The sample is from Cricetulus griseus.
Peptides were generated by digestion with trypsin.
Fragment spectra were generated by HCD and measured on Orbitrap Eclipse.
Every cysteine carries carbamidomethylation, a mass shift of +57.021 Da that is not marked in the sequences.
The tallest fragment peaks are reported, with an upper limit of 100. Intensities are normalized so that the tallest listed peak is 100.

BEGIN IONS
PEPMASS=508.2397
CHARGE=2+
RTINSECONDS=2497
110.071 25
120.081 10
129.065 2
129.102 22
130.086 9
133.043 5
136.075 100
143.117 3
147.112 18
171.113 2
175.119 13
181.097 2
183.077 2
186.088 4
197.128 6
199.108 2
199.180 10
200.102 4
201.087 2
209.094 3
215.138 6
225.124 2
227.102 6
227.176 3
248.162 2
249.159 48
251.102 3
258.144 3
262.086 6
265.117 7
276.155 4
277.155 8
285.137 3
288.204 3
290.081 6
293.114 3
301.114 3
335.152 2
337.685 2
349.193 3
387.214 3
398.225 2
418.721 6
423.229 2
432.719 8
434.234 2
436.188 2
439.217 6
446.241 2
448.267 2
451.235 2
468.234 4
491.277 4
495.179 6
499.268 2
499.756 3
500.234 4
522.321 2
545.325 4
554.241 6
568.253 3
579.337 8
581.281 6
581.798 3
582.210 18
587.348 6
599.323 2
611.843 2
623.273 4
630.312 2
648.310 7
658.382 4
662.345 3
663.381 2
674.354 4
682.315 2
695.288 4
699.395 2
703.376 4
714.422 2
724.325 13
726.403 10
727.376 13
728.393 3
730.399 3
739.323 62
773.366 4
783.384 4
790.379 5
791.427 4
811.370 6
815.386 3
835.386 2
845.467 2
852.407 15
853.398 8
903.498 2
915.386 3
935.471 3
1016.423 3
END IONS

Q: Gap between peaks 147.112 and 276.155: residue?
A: Delta = 129.043; match: glutamate (E) (residue mass 129.043).

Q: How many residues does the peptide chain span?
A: Peptide length = 8 residues.

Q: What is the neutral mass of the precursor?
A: Take the m/z, subtract 1.00728, multiply what remains by 2, and you get 1014.465 Da.

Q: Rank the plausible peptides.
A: YLGQDYEK
Estimated probability: 0.99

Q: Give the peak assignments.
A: 147.112 y1 +K; 276.155 y2 +E; 439.217 y3 +Y; 554.241 y4 +D; 739.323 y6 +GQ; 852.407 y7 +L; 277.155 b2 +YL; 129.102 y1-18; 130.086 y1-17; 258.144 y2-18; 835.386 y7-17; 249.159 a2; 143.117 internal-LG-28; 171.113 internal-LG; 186.088 internal-GQ; 265.117 internal-YE-28; 293.114 internal-YE; 301.114 internal-GQD; 136.075 Y immonium

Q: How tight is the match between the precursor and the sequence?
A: Since the calculated m/z is 508.2402, the error works out to -1.0 ppm.